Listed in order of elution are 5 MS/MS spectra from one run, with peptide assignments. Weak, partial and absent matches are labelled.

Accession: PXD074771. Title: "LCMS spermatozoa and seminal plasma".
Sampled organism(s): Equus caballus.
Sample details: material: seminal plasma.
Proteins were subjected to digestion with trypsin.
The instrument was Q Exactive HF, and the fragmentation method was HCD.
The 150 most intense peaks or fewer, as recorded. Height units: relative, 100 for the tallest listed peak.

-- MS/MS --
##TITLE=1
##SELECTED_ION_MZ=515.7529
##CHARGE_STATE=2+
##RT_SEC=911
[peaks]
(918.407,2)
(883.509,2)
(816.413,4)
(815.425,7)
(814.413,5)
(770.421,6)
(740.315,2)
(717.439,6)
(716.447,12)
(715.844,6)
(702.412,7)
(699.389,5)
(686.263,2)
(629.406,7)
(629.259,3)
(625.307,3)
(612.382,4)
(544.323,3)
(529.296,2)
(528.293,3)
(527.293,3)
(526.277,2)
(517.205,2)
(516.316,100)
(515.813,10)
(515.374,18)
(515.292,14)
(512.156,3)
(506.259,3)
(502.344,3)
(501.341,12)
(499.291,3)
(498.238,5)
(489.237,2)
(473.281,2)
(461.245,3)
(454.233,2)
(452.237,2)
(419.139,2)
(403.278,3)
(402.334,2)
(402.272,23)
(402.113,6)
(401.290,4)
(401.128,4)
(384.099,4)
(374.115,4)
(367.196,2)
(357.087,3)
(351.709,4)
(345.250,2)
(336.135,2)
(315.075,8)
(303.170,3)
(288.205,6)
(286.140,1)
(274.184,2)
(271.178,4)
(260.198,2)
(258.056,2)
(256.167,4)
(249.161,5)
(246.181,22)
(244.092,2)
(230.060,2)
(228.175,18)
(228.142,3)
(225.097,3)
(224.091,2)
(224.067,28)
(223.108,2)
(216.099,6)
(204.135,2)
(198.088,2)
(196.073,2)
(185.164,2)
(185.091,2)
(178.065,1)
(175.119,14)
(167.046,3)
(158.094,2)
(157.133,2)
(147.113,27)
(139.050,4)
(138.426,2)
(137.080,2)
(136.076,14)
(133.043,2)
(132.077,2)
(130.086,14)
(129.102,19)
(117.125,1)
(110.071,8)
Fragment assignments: 147.113 y1, 246.181 y2, 345.250 y3, 402.272 y4, 501.341 y5, 629.406 y6, 258.056 b2, 315.075 b3, 402.113 b4, 686.263 b7, 129.102 y1-H2O, 130.086 y1-NH3, 612.382 y6-NH3, 384.099 b4-H2O, 512.156 b5-H2O, 230.060 a2, 374.115 a4, 256.167 VGV internal, 133.043 Imm-C(cam), 403.278 y4 iso1, 502.344 y5 iso1
Candidate: D(-h2o)C(cam)GSQVGVVK - 0.85; something else - 0.15
Molecular formula: C42H71N13O15S; Intensity explained: 29%; Cleavages seen: 8 of 9

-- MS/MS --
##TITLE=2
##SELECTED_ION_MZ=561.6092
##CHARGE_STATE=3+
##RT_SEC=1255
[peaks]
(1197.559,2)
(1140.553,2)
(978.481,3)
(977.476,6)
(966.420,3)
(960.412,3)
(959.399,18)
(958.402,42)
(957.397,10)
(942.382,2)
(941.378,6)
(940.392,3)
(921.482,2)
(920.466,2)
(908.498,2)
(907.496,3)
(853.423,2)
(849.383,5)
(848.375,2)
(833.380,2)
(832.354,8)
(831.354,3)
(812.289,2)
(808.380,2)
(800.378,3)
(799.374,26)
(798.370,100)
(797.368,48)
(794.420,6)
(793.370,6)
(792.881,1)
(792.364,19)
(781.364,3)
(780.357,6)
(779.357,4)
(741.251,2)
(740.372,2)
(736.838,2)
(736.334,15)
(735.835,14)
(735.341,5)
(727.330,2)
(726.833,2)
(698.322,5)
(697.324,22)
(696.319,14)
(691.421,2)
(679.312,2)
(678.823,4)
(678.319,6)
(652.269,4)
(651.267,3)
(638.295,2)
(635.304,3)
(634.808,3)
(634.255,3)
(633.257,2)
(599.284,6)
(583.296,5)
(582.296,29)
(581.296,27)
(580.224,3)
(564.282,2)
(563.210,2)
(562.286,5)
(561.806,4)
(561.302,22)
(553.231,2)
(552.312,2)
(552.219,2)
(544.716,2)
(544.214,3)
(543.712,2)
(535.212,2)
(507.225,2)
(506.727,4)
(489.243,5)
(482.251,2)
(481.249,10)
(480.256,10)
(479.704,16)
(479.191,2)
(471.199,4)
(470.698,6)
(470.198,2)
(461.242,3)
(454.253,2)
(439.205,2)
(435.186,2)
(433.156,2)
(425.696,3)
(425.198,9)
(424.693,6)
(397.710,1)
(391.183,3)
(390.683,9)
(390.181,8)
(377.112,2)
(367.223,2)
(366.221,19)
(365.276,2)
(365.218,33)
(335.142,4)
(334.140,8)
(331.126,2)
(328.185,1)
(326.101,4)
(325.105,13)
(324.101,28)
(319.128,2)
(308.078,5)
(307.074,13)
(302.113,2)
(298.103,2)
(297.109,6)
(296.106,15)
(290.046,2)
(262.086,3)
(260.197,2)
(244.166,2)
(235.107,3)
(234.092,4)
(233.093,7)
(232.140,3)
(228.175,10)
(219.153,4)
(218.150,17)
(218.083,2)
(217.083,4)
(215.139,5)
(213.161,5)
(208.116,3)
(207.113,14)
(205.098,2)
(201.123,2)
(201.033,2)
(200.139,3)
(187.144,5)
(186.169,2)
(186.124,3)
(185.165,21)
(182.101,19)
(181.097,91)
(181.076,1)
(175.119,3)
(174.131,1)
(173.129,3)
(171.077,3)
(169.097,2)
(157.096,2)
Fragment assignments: no ion series assigned
Candidate: no peptide assigned

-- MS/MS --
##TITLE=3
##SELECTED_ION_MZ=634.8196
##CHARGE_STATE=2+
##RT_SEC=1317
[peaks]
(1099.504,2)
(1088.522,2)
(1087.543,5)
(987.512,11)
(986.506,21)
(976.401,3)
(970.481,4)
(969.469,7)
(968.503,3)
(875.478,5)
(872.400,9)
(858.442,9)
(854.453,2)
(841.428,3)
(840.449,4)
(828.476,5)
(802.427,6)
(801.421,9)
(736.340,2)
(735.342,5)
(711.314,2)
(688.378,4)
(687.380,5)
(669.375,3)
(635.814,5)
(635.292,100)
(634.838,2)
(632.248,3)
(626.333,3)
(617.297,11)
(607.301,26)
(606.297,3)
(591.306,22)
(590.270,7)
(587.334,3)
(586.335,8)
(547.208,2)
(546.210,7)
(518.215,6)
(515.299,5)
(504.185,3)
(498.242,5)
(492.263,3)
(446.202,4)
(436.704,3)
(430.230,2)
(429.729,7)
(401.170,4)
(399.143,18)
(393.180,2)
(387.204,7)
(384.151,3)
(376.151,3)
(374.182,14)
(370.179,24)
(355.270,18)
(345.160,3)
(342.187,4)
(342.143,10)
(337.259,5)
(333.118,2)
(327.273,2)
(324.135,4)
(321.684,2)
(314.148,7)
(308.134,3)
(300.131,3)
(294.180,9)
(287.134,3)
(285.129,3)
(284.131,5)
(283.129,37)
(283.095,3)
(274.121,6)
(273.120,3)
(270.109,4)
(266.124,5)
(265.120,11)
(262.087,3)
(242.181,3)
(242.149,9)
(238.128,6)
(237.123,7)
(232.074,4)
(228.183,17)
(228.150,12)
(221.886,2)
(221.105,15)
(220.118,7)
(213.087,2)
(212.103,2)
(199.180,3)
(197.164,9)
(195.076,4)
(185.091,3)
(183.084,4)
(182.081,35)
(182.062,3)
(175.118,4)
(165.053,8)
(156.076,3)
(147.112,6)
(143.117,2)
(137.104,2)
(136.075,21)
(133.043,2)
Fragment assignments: 182.081 y1, 283.129 y2, 242.181 b2, 355.270 b3, 515.299 b4, 586.335 b5, 687.380 b6, 801.421 b7, 858.442 b8, 429.729 b8++, 986.506 b9, 1087.543 b10, 265.120 y2-H2O, 393.180 y3-H2O, 337.259 b3-H2O, 669.375 b6-H2O, 840.449 b8-H2O, 841.428 b8-NH3, 968.503 b9-H2O, 969.469 b9-NH3, 327.273 a3, 273.120 TNG internal, 287.134 ATN internal, 300.131 NGQ internal, 345.160 IC(cam)A internal, 387.204 LIC(cam) internal, 446.202 IC(cam)AT internal, 133.043 Imm-C(cam), 136.075 Imm-Y, 183.084 y1 iso1, 266.124 y2-H2O iso1, 284.131 y2 iso1, 430.230 b8++ iso1, 587.334 b5 iso1, 688.378 b6 iso1, 802.427 b7 iso1, 970.481 b9-NH3 iso1, 987.512 b9 iso1
Candidate: KLIC(cam)ATNGQTY - 0.99
Molecular formula: C54H89N15O18S; Intensity explained: 37%; Cleavages seen: 9 of 10

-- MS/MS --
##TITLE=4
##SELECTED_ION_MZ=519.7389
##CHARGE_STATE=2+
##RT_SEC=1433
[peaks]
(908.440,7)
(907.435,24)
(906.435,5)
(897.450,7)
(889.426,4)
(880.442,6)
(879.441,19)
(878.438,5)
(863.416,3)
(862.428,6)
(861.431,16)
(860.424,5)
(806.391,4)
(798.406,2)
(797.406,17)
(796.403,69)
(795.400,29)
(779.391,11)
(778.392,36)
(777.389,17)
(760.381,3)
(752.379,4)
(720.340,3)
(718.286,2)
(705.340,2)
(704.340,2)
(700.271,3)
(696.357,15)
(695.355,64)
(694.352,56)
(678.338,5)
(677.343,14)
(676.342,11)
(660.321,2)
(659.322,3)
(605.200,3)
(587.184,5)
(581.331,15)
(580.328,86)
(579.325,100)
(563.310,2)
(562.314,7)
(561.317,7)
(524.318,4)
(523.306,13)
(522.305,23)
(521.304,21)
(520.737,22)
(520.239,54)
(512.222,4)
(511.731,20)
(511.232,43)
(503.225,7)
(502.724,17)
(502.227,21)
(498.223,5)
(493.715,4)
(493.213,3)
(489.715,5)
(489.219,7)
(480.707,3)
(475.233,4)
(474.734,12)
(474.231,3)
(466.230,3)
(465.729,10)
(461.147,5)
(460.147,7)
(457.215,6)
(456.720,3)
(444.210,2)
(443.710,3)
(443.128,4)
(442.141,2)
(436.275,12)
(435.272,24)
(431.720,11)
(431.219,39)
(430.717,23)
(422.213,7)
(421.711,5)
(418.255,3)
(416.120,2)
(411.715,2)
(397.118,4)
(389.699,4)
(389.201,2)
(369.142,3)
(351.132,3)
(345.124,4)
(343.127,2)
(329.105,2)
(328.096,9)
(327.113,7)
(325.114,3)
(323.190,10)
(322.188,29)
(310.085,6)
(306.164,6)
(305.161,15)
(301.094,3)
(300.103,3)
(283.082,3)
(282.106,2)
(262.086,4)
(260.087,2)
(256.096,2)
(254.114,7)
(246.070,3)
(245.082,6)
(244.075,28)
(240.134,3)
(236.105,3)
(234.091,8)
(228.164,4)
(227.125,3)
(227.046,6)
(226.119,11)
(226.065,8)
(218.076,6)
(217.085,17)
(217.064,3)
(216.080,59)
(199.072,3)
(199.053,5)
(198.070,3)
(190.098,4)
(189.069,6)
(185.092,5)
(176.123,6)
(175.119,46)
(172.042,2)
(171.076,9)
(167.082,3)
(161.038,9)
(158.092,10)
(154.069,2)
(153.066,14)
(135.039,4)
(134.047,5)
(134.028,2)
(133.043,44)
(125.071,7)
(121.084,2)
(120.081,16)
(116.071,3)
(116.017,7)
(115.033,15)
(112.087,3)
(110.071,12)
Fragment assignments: 175.119 y1, 322.188 y2, 435.272 y3, 522.305 y4, 579.325 y5, 694.352 y6, 795.400 y7, 878.438 y8, 244.075 b2, 345.124 b3, 460.147 b4, 158.092 y1-NH3, 305.161 y2-NH3, 561.317 y5-H2O, 676.342 y6-H2O, 777.389 y7-H2O, 389.201 y7-H2O++, 860.424 y8-H2O, 430.717 y8-H2O++, 226.065 b2-H2O, 327.113 b3-H2O, 442.141 b4-H2O, 133.043 a1, 216.080 a2, 167.082 T(-h2o)T-H2O internal, 185.092 T(-h2o)T internal, 260.087 DGS internal, 112.087 Imm-R-NH3, 120.081 Imm-F, 121.084 Imm-F iso1, 134.047 a1 iso1, 176.123 y1 iso1, 217.085 a2 iso1, 306.164 y2-NH3 iso1, 323.190 y2 iso1, 436.275 y3 iso1, 523.306 y4 iso1
Candidate: C(cam)T(-h2o)TDGSLFR - 0.85; something else - 0.15
Molecular formula: C43H67N13O15S; Intensity explained: 38%; Cleavages seen: 8 of 8

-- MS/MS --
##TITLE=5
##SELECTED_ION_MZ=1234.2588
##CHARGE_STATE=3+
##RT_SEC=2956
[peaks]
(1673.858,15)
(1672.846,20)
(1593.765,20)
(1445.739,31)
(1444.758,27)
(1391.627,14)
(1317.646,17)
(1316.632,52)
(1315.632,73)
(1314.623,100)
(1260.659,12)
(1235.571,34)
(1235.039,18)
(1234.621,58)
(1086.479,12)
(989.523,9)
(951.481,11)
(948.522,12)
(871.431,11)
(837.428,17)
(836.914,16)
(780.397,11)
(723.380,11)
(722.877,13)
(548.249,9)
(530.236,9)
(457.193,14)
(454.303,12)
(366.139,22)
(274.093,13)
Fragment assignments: 454.303 y4, 948.522 y8, 1260.659 y11, 1444.758 y13, 722.877 y13++, 1672.846 y15, 836.914 y15++, 548.249 b7, 530.236 b7-H2O, 457.193 PMPM internal, 723.380 y13++ iso1, 1673.858 y15 iso1
Candidate: GGGGFTAPVGGPDGTVPMPM(ox)PMPMPSPNTPFSYPLPK as its M+1 isotope - 0.20; GGGGFTAPVGGPDGTVPM(ox)PMPMPMPSPNTPFSYPLPK as its M+1 isotope - 0.20; GGGGFTAPVGGPDGTVPMPMPM(ox)PMPSPNTPFSYPLPK as its M+1 isotope - 0.10; something else - 0.50